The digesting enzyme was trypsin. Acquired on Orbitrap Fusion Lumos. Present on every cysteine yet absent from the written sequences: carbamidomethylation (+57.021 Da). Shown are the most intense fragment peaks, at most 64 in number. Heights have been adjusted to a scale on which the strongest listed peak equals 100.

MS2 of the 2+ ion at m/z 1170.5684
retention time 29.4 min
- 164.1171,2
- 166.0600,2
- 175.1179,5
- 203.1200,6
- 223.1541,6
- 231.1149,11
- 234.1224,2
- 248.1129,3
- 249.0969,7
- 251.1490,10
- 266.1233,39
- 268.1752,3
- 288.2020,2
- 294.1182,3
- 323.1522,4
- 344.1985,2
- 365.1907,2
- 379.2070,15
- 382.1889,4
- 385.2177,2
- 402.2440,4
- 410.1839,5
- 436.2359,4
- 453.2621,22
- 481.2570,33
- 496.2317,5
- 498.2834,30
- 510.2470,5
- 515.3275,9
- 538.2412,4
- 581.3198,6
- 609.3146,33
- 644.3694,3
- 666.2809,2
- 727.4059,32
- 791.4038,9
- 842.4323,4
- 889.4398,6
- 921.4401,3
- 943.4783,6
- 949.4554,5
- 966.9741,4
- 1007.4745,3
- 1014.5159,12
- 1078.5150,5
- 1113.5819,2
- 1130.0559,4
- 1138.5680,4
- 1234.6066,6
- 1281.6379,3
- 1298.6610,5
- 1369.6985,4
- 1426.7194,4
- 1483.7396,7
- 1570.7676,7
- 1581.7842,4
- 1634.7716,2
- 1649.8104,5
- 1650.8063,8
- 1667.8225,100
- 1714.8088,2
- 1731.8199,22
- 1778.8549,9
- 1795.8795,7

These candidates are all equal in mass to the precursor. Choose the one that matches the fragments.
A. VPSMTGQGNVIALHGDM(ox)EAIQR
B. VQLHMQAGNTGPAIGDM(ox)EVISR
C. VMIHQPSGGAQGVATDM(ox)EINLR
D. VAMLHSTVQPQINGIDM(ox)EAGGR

Answer C: VMIHQPSGGAQGVATDM(ox)EINLR. Matches (b and y ions) = 2 for A, 4 for B, 15 for C and 1 for D.

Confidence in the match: near certain
Annotated peaks:
y1: 175.1179
y2: 288.2020
y3: 402.2440
y4: 515.3275
y5: 644.3694
y6: 791.4038
y8: 1007.4745
y9: 1078.5150
y11: 1234.6066
y16: 1634.7716
y17: 1731.8199
b2: 231.1149
b3: 344.1985
b4: 481.2570
b5: 609.3146
y3-NH3: 385.2177
y6-CH4SO: 727.4059
y7-CH4SO: 842.4323
y8-CH4SO: 943.4783
y9-CH4SO: 1014.5159
y10-CH4SO: 1113.5819
y12-CH4SO: 1298.6610
y13-CH4SO: 1369.6985
y14-CH4SO: 1426.7194
y15-CH4SO: 1483.7396
y16-CH4SO: 1570.7676
y17-CH4SO: 1667.8225
y17-NH3: 1714.8088
y18-CH4SO: 1795.8795
y18-H2O++: 921.4401
a2: 203.1200
a4: 453.2621
a5: 581.3198
precursor-CH4SO++: 1138.5680
internal IHQ: 379.2070
internal MIH: 382.1889
internal MIHQ: 510.2470